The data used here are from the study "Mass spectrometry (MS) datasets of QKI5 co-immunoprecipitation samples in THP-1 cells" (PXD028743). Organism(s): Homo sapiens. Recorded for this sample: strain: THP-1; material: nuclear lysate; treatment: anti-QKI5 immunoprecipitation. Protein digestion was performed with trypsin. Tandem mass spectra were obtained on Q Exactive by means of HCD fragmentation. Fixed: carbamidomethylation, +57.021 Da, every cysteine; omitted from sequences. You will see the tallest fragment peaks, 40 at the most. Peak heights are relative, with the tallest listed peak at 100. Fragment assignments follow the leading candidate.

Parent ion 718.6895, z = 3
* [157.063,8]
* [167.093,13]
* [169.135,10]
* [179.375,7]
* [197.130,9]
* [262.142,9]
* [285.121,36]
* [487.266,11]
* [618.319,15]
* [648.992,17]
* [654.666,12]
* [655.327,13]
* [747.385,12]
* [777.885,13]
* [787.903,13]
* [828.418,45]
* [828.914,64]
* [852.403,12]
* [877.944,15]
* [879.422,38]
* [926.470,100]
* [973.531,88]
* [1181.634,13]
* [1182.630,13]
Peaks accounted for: 262.142 -> y2; 973.531 -> y9; 487.266 -> y9^2+; 1181.634 -> y11; 777.885 -> y14^2+; 828.418 -> y15^2+; 877.944 -> y16^2+; 926.470 -> y17^2+; 157.063 -> b2-H2O; 285.121 -> b3-H2O; 169.135 -> internal PV-CO; 197.130 -> internal PV; 828.914 -> y15^2+ isotope; 1182.630 -> y11 isotope
Possible sequences:
  SSQPVTCNVAHPATNTKVDK (0.90)
PTMs: only the fixed ones
Molecular formula: C89H148N28O32S
Monoisotopic mass: 2153.0535 Da
Precursor mass error: -3.2 ppm
Bonds covered: 7 of 19
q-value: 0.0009
Observed mass: 2153.047 Da
Cleavage: one end was not made by the enzyme
Stretches of unproven order: S1-Q3, C7-V9, A10-H11, P12-V18, D19-K20